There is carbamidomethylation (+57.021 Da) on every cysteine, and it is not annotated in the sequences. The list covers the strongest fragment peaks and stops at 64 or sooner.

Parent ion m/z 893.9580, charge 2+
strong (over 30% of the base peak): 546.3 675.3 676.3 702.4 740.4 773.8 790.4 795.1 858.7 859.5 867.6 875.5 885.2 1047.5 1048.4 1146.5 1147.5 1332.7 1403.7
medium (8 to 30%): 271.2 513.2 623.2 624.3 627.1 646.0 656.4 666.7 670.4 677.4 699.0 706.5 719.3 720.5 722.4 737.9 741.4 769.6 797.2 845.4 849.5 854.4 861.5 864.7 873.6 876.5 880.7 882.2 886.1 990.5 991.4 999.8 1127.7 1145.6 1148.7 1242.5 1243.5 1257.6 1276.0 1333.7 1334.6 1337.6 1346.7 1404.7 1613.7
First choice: GAIAAAGEVGTVDEWGKR
Confidence: 99%
Other contenders: nothing close
Modifications: none
Mass error: +0.3 ppm
Bonds covered: 10 of 17
Taxon: Eubacterium limosum
Precursor neutral mass: 1785.901 Da
Order not shown by the fragments: G1-I3, G7-E8, T11-V12, W15-R18
Peaks accounted for:
546.3  y4+
624.3  b8-NH3+
675.3  y5+
676.3  y5+ isotope
702.4  y13++
722.4  b9-H2O+
737.9  y14++
740.4  b9+
741.4  b9+ isotope
773.8  y15++
790.4  y6+
885.2  precursor-H2O++
990.5  y8+
991.4  y8+ isotope
1047.5  y9+
1146.5  y10+
1147.5  y10+ isotope
1257.6  y11-H2O+
1332.7  y12+
1333.7  y12+ isotope
1403.7  y13+
1404.7  y13+ isotope

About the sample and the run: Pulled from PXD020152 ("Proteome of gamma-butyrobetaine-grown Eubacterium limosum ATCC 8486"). The sample material stems from Eubacterium limosum. Conditions of this sample: strain: ATCC 8486; genome: CP019962.1; material: cells; treatment: gamma-butyrobetaine as growth substrate; dose: 50 mM; medium: defined anaerobic low salt medium. Digestion: trypsin. Measured on Orbitrap Fusion. Fragment masses are of low resolution, good to about 0.5 m/z.